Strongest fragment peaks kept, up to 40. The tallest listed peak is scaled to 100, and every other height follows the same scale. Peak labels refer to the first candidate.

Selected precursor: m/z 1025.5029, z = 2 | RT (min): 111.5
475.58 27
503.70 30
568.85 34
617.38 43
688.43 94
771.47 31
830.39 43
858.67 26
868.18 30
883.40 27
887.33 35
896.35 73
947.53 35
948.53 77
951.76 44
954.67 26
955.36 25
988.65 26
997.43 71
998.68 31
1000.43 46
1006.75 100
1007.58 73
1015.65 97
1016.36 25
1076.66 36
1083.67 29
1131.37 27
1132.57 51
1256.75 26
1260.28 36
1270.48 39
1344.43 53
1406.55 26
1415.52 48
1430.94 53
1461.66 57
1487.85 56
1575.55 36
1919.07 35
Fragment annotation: 475.58: y5; 617.38: y7 +AA; 688.43: y8 +A; 830.39: y10 +AA; 1076.66: b12; 883.40: y11-H2O; 954.67: y12-H2O; 955.36: y12-NH3; 1015.65: precursor-H2O++; 1016.36: precursor-NH3++
What it could be:
* GYGGLGRVGDSGAAAAAAAADGGR at M+2 (60%)

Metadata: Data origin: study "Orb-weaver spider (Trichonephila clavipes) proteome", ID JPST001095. Source species: Trichonephila clavipes. Sample conditions: material: dragline silk. The digestion used trypsin. Recorded on LTQ Orbitrap. Fragment tolerance: 0.5 m/z.